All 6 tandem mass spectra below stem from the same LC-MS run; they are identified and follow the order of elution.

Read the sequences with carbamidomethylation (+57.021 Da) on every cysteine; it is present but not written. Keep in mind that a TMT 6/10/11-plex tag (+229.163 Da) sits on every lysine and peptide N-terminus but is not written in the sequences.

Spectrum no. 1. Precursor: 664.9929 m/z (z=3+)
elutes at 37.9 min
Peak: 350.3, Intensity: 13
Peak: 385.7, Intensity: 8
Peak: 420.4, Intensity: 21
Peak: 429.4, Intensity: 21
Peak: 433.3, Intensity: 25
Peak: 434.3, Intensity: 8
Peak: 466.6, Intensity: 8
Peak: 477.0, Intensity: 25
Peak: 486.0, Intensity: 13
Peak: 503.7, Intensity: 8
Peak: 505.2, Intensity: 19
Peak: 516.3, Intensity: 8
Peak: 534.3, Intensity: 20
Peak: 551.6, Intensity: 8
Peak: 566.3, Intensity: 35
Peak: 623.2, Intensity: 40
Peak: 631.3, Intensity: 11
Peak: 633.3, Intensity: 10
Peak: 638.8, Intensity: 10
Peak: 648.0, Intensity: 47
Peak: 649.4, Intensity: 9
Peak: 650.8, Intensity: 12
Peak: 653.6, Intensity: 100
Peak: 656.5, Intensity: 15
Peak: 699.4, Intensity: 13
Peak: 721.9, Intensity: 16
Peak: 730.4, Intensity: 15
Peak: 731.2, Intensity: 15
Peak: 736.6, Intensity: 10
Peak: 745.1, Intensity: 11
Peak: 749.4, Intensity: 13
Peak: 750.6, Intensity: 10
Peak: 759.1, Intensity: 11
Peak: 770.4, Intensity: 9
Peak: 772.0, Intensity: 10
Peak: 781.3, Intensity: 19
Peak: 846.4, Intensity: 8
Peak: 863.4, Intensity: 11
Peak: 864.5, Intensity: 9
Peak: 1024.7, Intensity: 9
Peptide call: CN[Deamidated]GHASLCNTNTGK
Est. probability: 98%
Matched peaks:
Peak: 350.3, Intensity: 13 <b4^2+>
Peak: 385.7, Intensity: 8 <b5^2+>
Peak: 420.4, Intensity: 21 <none>
Peak: 429.4, Intensity: 21 <b6^2+>
Peak: 433.3, Intensity: 25 <y2>
Peak: 434.3, Intensity: 8 <y2 M+1>
Peak: 466.6, Intensity: 8 <none>
Peak: 477.0, Intensity: 25 <none>
Peak: 486.0, Intensity: 13 <b7^2+>
Peak: 503.7, Intensity: 8 <none>
Peak: 505.2, Intensity: 19 <b2>
Peak: 516.3, Intensity: 8 <y3-H2O>
Peak: 534.3, Intensity: 20 <y3>
Peak: 551.6, Intensity: 8 <none>
Peak: 566.3, Intensity: 35 <none>
Peak: 623.2, Intensity: 40 <b9^2+>
Peak: 631.3, Intensity: 11 <y4-NH3>
Peak: 633.3, Intensity: 10 <none>
Peak: 638.8, Intensity: 10 <none>
Peak: 648.0, Intensity: 47 <y10^2+>
Peak: 649.4, Intensity: 9 <none>
Peak: 650.8, Intensity: 12 <none>
Peak: 653.6, Intensity: 100 <none>
Peak: 656.5, Intensity: 15 <none>
Peak: 699.4, Intensity: 13 <b4>
Peak: 721.9, Intensity: 16 <none>
Peak: 730.4, Intensity: 15 <b11^2+>
Peak: 731.2, Intensity: 15 <none>
Peak: 736.6, Intensity: 10 <none>
Peak: 745.1, Intensity: 11 <y12^2+>
Peak: 749.4, Intensity: 13 <y5>
Peak: 750.6, Intensity: 10 <none>
Peak: 759.1, Intensity: 11 <none>
Peak: 770.4, Intensity: 9 <b5>
Peak: 772.0, Intensity: 10 <b12-H2O^2+>
Peak: 781.3, Intensity: 19 <b12^2+>
Peak: 846.4, Intensity: 8 <y6-NH3>
Peak: 863.4, Intensity: 11 <y6>
Peak: 864.5, Intensity: 9 <none>
Peak: 1024.7, Intensity: 9 <none>

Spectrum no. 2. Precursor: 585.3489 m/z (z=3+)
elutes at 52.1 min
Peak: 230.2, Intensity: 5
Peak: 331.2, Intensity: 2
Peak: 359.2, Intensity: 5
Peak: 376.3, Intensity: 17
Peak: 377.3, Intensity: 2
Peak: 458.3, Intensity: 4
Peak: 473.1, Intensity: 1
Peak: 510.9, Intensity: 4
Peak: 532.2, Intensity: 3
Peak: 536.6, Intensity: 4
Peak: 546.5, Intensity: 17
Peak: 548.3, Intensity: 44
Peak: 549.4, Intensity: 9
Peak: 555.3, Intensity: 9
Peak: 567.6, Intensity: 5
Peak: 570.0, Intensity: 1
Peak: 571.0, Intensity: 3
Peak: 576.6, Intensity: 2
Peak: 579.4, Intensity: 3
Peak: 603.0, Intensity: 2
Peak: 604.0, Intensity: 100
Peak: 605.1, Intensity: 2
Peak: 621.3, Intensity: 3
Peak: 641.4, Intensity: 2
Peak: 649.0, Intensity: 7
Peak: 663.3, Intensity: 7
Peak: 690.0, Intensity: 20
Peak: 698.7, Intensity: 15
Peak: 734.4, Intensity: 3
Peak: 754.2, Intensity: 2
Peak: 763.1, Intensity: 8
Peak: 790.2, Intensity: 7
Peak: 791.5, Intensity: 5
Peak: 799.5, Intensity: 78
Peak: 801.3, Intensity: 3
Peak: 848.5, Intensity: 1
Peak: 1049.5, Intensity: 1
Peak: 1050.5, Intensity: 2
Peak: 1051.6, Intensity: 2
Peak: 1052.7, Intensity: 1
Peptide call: EVYIKN[Deamidated]GDK
Est. probability: 98%
Matched peaks:
Peak: 230.2, Intensity: 5 <none>
Peak: 331.2, Intensity: 2 <a1>
Peak: 359.2, Intensity: 5 <none>
Peak: 376.3, Intensity: 17 <y1>
Peak: 377.3, Intensity: 2 <y1 M+1>
Peak: 458.3, Intensity: 4 <b2>
Peak: 473.1, Intensity: 1 <none>
Peak: 510.9, Intensity: 4 <y5^2+>
Peak: 532.2, Intensity: 3 <none>
Peak: 536.6, Intensity: 4 <none>
Peak: 546.5, Intensity: 17 <b5^2+>
Peak: 548.3, Intensity: 44 <y3>
Peak: 549.4, Intensity: 9 <y3 M+1>
Peak: 555.3, Intensity: 9 <none>
Peak: 567.6, Intensity: 5 <y6^2+>
Peak: 570.0, Intensity: 1 <none>
Peak: 571.0, Intensity: 3 <none>
Peak: 576.6, Intensity: 2 <none>
Peak: 579.4, Intensity: 3 <precursor-H2O^3+>
Peak: 603.0, Intensity: 2 <none>
Peak: 604.0, Intensity: 100 <b6^2+>
Peak: 605.1, Intensity: 2 <none>
Peak: 621.3, Intensity: 3 <b3>
Peak: 641.4, Intensity: 2 <none>
Peak: 649.0, Intensity: 7 <y7^2+>
Peak: 663.3, Intensity: 7 <y4>
Peak: 690.0, Intensity: 20 <b8^2+>
Peak: 698.7, Intensity: 15 <y8^2+>
Peak: 734.4, Intensity: 3 <b4>
Peak: 754.2, Intensity: 2 <none>
Peak: 763.1, Intensity: 8 <none>
Peak: 790.2, Intensity: 7 <none>
Peak: 791.5, Intensity: 5 <none>
Peak: 799.5, Intensity: 78 <none>
Peak: 801.3, Intensity: 3 <none>
Peak: 848.5, Intensity: 1 <none>
Peak: 1049.5, Intensity: 1 <none>
Peak: 1050.5, Intensity: 2 <none>
Peak: 1051.6, Intensity: 2 <none>
Peak: 1052.7, Intensity: 1 <none>

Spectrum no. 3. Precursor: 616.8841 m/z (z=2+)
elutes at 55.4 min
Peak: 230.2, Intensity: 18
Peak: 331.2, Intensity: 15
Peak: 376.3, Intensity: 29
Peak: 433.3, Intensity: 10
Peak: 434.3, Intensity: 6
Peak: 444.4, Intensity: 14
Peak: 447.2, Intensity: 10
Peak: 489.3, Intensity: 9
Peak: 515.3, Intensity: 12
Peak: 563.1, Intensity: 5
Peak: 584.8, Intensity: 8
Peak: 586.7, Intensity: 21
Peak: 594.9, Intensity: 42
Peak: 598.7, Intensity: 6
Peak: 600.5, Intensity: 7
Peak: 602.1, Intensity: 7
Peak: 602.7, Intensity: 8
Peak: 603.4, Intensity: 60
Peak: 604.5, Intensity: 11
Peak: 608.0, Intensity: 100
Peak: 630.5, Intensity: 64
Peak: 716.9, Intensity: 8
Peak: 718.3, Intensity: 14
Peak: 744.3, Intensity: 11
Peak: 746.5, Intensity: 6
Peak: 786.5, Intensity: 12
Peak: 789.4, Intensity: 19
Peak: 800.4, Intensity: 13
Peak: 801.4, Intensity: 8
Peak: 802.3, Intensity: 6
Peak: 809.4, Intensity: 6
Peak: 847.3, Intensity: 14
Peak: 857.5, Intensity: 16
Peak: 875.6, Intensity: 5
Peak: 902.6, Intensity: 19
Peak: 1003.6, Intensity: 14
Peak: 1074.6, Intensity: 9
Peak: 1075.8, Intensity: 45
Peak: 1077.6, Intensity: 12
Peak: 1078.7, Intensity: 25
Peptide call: TLADNIK
Est. probability: 99%
Matched peaks:
Peak: 230.2, Intensity: 18 <none>
Peak: 331.2, Intensity: 15 <b1>
Peak: 376.3, Intensity: 29 <y1>
Peak: 433.3, Intensity: 10 <none>
Peak: 434.3, Intensity: 6 <none>
Peak: 444.4, Intensity: 14 <b2>
Peak: 447.2, Intensity: 10 <none>
Peak: 489.3, Intensity: 9 <y2>
Peak: 515.3, Intensity: 12 <b3>
Peak: 563.1, Intensity: 5 <none>
Peak: 584.8, Intensity: 8 <none>
Peak: 586.7, Intensity: 21 <none>
Peak: 594.9, Intensity: 42 <none>
Peak: 598.7, Intensity: 6 <none>
Peak: 600.5, Intensity: 7 <none>
Peak: 602.1, Intensity: 7 <none>
Peak: 602.7, Intensity: 8 <none>
Peak: 603.4, Intensity: 60 <y3>
Peak: 604.5, Intensity: 11 <y3 M+1>
Peak: 608.0, Intensity: 100 <precursor-H2O^2+>
Peak: 630.5, Intensity: 64 <b4>
Peak: 716.9, Intensity: 8 <none>
Peak: 718.3, Intensity: 14 <y4>
Peak: 744.3, Intensity: 11 <b5>
Peak: 746.5, Intensity: 6 <none>
Peak: 786.5, Intensity: 12 <none>
Peak: 789.4, Intensity: 19 <y5>
Peak: 800.4, Intensity: 13 <none>
Peak: 801.4, Intensity: 8 <none>
Peak: 802.3, Intensity: 6 <none>
Peak: 809.4, Intensity: 6 <none>
Peak: 847.3, Intensity: 14 <none>
Peak: 857.5, Intensity: 16 <b6>
Peak: 875.6, Intensity: 5 <none>
Peak: 902.6, Intensity: 19 <y6>
Peak: 1003.6, Intensity: 14 <none>
Peak: 1074.6, Intensity: 9 <none>
Peak: 1075.8, Intensity: 45 <none>
Peak: 1077.6, Intensity: 12 <none>
Peak: 1078.7, Intensity: 25 <none>

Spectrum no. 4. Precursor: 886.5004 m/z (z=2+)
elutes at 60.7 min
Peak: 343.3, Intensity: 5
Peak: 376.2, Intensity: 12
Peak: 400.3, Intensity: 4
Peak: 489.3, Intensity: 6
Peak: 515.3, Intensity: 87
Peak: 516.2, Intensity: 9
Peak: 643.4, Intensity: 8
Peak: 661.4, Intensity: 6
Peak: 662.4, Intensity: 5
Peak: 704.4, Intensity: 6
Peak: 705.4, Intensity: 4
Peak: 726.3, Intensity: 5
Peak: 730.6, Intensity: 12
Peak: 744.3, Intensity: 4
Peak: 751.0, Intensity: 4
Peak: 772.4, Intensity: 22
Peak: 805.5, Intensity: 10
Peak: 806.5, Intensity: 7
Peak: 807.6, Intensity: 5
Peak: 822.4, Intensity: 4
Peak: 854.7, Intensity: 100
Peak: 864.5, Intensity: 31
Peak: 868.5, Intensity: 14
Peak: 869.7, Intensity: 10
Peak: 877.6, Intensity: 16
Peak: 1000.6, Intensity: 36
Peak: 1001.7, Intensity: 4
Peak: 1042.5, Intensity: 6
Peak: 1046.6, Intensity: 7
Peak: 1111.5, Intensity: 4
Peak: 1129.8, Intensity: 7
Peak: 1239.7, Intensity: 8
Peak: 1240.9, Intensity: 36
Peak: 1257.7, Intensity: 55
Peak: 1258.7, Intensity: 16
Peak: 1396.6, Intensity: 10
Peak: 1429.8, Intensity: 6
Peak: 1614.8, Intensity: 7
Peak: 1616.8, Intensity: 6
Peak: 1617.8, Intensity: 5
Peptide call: LGN[Deamidated]QEPGGQTALK
Est. probability: 95%
Matched peaks:
Peak: 343.3, Intensity: 5 <b1>
Peak: 376.2, Intensity: 12 <y1>
Peak: 400.3, Intensity: 4 <b2>
Peak: 489.3, Intensity: 6 <y2>
Peak: 515.3, Intensity: 87 <b3>
Peak: 516.2, Intensity: 9 <b3 M+1>
Peak: 643.4, Intensity: 8 <none>
Peak: 661.4, Intensity: 6 <y4>
Peak: 662.4, Intensity: 5 <none>
Peak: 704.4, Intensity: 6 <none>
Peak: 705.4, Intensity: 4 <none>
Peak: 726.3, Intensity: 5 <none>
Peak: 730.6, Intensity: 12 <none>
Peak: 744.3, Intensity: 4 <a5>
Peak: 751.0, Intensity: 4 <none>
Peak: 772.4, Intensity: 22 <b5>
Peak: 805.5, Intensity: 10 <none>
Peak: 806.5, Intensity: 7 <none>
Peak: 807.6, Intensity: 5 <none>
Peak: 822.4, Intensity: 4 <none>
Peak: 854.7, Intensity: 100 <none>
Peak: 864.5, Intensity: 31 <none>
Peak: 868.5, Intensity: 14 <none>
Peak: 869.7, Intensity: 10 <none>
Peak: 877.6, Intensity: 16 <precursor-H2O^2+>
Peak: 1000.6, Intensity: 36 <y8>
Peak: 1001.7, Intensity: 4 <y8 M+1>
Peak: 1042.5, Intensity: 6 <none>
Peak: 1046.6, Intensity: 7 <none>
Peak: 1111.5, Intensity: 4 <b9>
Peak: 1129.8, Intensity: 7 <y9>
Peak: 1239.7, Intensity: 8 <y10-H2O>
Peak: 1240.9, Intensity: 36 <none>
Peak: 1257.7, Intensity: 55 <y10>
Peak: 1258.7, Intensity: 16 <y10 M+1>
Peak: 1396.6, Intensity: 10 <b12>
Peak: 1429.8, Intensity: 6 <y12>
Peak: 1614.8, Intensity: 7 <none>
Peak: 1616.8, Intensity: 6 <none>
Peak: 1617.8, Intensity: 5 <none>

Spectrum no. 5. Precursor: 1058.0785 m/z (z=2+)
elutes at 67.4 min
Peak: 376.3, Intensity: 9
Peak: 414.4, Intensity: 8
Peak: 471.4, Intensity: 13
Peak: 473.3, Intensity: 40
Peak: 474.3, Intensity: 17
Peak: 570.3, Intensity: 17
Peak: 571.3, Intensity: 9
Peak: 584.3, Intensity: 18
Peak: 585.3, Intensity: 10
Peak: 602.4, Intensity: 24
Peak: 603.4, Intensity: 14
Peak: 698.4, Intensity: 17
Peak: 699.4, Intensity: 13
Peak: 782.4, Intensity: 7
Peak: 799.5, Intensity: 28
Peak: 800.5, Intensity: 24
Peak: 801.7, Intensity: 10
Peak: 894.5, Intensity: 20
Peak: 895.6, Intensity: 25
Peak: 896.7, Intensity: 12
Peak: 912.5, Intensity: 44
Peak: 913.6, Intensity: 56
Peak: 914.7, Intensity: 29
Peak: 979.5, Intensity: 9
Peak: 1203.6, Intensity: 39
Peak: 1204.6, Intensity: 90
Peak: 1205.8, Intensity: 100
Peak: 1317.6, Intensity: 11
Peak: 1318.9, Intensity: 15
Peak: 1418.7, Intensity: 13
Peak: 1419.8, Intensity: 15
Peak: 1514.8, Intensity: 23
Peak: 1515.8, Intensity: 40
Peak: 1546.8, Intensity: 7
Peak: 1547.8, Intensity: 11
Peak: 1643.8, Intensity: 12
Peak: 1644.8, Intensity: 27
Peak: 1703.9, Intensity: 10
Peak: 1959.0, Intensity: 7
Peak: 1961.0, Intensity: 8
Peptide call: ALGVQTLPQTCDEPK
Est. probability: 99%
Matched peaks:
Peak: 376.3, Intensity: 9 <y1>
Peak: 414.4, Intensity: 8 <b2>
Peak: 471.4, Intensity: 13 <b3>
Peak: 473.3, Intensity: 40 <y2>
Peak: 474.3, Intensity: 17 <y2 M+1>
Peak: 570.3, Intensity: 17 <b4>
Peak: 571.3, Intensity: 9 <none>
Peak: 584.3, Intensity: 18 <y3-H2O>
Peak: 585.3, Intensity: 10 <none>
Peak: 602.4, Intensity: 24 <y3>
Peak: 603.4, Intensity: 14 <none>
Peak: 698.4, Intensity: 17 <b5>
Peak: 699.4, Intensity: 13 <none>
Peak: 782.4, Intensity: 7 <b6-NH3>
Peak: 799.5, Intensity: 28 <b6>
Peak: 800.5, Intensity: 24 <none>
Peak: 801.7, Intensity: 10 <none>
Peak: 894.5, Intensity: 20 <b7-H2O>
Peak: 895.6, Intensity: 25 <b7-NH3>
Peak: 896.7, Intensity: 12 <b7-NH3 M+1>
Peak: 912.5, Intensity: 44 <b7>
Peak: 913.6, Intensity: 56 <none>
Peak: 914.7, Intensity: 29 <none>
Peak: 979.5, Intensity: 9 <none>
Peak: 1203.6, Intensity: 39 <y8>
Peak: 1204.6, Intensity: 90 <none>
Peak: 1205.8, Intensity: 100 <none>
Peak: 1317.6, Intensity: 11 <none>
Peak: 1318.9, Intensity: 15 <none>
Peak: 1418.7, Intensity: 13 <none>
Peak: 1419.8, Intensity: 15 <none>
Peak: 1514.8, Intensity: 23 <none>
Peak: 1515.8, Intensity: 40 <none>
Peak: 1546.8, Intensity: 7 <none>
Peak: 1547.8, Intensity: 11 <none>
Peak: 1643.8, Intensity: 12 <none>
Peak: 1644.8, Intensity: 27 <y12>
Peak: 1703.9, Intensity: 10 <none>
Peak: 1959.0, Intensity: 7 <none>
Peak: 1961.0, Intensity: 8 <none>

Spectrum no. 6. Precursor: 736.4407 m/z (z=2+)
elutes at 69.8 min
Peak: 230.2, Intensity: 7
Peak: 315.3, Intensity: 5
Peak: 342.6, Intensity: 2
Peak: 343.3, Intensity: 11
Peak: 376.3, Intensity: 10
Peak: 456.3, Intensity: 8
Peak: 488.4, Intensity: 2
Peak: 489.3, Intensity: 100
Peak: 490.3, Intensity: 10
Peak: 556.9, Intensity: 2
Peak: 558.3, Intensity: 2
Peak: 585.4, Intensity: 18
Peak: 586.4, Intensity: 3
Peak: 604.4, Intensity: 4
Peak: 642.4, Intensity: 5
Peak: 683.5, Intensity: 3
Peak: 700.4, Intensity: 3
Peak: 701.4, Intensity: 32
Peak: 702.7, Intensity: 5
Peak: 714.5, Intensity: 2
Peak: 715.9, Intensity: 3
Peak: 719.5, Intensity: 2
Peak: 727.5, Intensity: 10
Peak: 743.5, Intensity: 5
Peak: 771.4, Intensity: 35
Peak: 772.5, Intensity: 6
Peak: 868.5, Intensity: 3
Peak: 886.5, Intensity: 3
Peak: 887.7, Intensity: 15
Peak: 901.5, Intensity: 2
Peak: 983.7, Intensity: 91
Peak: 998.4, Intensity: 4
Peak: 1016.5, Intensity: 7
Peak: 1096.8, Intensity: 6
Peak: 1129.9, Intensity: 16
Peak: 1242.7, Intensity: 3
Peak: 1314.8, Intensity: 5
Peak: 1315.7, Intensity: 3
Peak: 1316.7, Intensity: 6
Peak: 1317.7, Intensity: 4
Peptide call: IIEGEPN[Deamidated]LK
Est. probability: 99%
Matched peaks:
Peak: 230.2, Intensity: 7 <none>
Peak: 315.3, Intensity: 5 <a1>
Peak: 342.6, Intensity: 2 <none>
Peak: 343.3, Intensity: 11 <b1>
Peak: 376.3, Intensity: 10 <y1>
Peak: 456.3, Intensity: 8 <b2>
Peak: 488.4, Intensity: 2 <none>
Peak: 489.3, Intensity: 100 <y2>
Peak: 490.3, Intensity: 10 <y2 M+1>
Peak: 556.9, Intensity: 2 <none>
Peak: 558.3, Intensity: 2 <none>
Peak: 585.4, Intensity: 18 <b3>
Peak: 586.4, Intensity: 3 <none>
Peak: 604.4, Intensity: 4 <y3>
Peak: 642.4, Intensity: 5 <b4>
Peak: 683.5, Intensity: 3 <y4-H2O>
Peak: 700.4, Intensity: 3 <none>
Peak: 701.4, Intensity: 32 <y4>
Peak: 702.7, Intensity: 5 <none>
Peak: 714.5, Intensity: 2 <none>
Peak: 715.9, Intensity: 3 <none>
Peak: 719.5, Intensity: 2 <none>
Peak: 727.5, Intensity: 10 <precursor-H2O^2+>
Peak: 743.5, Intensity: 5 <a5>
Peak: 771.4, Intensity: 35 <b5>
Peak: 772.5, Intensity: 6 <b5 M+1>
Peak: 868.5, Intensity: 3 <b6>
Peak: 886.5, Intensity: 3 <none>
Peak: 887.7, Intensity: 15 <y6>
Peak: 901.5, Intensity: 2 <none>
Peak: 983.7, Intensity: 91 <b7>
Peak: 998.4, Intensity: 4 <y7-H2O>
Peak: 1016.5, Intensity: 7 <y7>
Peak: 1096.8, Intensity: 6 <b8>
Peak: 1129.9, Intensity: 16 <none>
Peak: 1242.7, Intensity: 3 <none>
Peak: 1314.8, Intensity: 5 <none>
Peak: 1315.7, Intensity: 3 <none>
Peak: 1316.7, Intensity: 6 <none>
Peak: 1317.7, Intensity: 4 <none>

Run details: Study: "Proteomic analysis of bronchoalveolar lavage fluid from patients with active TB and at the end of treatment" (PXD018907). The sample is from Homo sapiens. BALF supernatant filtered, concentrated, albumin/IgG depleted, acetone precipitated, FASP trypsin digestion, TMT 10-plex labelling, pooled, C18 StageTip high-pH fractionation (10 fractions); nanoLC C18, Orbitrap Fusion Lumos, positive DDA SPS-MS3. Conditions of this sample: material: bronchoalveolar lavage fluid supernatant; mixed groups: active TB pretreatment and end of treatment in one TMT set; extract: albumin and IgG depleted, C18 StageTip fractionated peptides; fraction: fraction 3. enzyme=trypsin. The measurements used Orbitrap Fusion Lumos as the mass spectrometer and CID for fragmentation. The fragment scans are low resolution (about ±0.5 m/z).